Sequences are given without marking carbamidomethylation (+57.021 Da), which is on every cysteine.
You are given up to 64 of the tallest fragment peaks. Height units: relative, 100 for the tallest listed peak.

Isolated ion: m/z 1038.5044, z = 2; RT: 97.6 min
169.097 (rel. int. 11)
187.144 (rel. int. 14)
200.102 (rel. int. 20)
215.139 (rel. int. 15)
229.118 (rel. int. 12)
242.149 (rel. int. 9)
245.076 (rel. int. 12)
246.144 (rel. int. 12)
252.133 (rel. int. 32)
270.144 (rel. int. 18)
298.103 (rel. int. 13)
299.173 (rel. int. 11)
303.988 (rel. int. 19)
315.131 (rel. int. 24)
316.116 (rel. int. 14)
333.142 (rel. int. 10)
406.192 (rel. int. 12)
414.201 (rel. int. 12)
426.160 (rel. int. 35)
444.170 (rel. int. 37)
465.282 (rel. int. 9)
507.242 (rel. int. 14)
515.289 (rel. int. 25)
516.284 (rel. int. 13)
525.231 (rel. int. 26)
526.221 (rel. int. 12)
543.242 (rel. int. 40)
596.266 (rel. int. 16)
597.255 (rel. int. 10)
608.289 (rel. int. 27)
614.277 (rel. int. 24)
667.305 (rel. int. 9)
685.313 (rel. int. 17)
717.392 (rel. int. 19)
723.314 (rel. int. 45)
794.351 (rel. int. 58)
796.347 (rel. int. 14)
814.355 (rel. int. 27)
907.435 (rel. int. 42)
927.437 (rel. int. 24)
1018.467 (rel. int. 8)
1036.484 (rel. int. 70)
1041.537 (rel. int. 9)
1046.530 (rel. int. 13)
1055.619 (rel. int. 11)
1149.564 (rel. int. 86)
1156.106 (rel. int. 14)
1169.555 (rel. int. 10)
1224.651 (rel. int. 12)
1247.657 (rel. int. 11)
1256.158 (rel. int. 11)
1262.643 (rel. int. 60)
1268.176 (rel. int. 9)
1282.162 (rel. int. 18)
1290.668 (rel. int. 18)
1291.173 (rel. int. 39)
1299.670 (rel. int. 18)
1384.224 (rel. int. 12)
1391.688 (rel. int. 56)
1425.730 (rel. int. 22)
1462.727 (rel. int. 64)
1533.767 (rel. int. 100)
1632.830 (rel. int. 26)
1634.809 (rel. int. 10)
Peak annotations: 200.102 = AQ internal | 242.149 = VAA internal | 245.076 = b2 | 298.103 = b3-H2O | 299.173 = AQV internal | 315.131 = DAQ internal | 316.116 = b3 | 406.192 = y4 | 414.201 = DAQV internal | 426.160 = b4-H2O | 444.170 = b4 | 507.242 = y5 | 525.231 = b5-H2O | 543.242 = b5 | 596.266 = b6-H2O | 597.255 = b6-NH3 | 608.289 = y6 | 614.277 = b6 | 667.305 = b7-H2O | 685.313 = b7 | 723.314 = y7 | 794.351 = y8 | 796.347 = b8-H2O | 814.355 = b8 | 907.435 = y9 | 927.437 = b9 | 1018.467 = y10-H2O | 1036.484 = y10 | 1149.564 = y11 | 1169.555 = b11 | 1262.643 = y12 | 1391.688 = y13 | 1462.727 = y14 | 1533.767 = y15 | 1632.830 = y16
Interpretation: EDAQVAAEILEIADTTSGDK - 0.99
Monoisotopic mass: 2074.9906 Da | Matched intensity: 71% | Backbone bonds with an ion: 15 of 19 | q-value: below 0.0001 | Neutral mass: 2074.994 Da | Order taken from the database: E1-D2, S17-K20

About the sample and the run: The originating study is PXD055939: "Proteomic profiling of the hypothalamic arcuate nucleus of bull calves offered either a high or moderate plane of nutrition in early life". The sample is from Bos taurus. Tissue homogenised with beads, protein extracted and digested with the PreOmics iST kit; peptides in 3% acetonitrile/0.1% formic acid analysed by label-free nanoLC-MS/MS on an M-Class UPLC coupled to a Q Exactive HF-X; MaxQuant/Andromeda search. Recorded for this sample: material: hypothalamic arcuate nucleus. enzyme=trypsin. Fragmentation was done with HCD.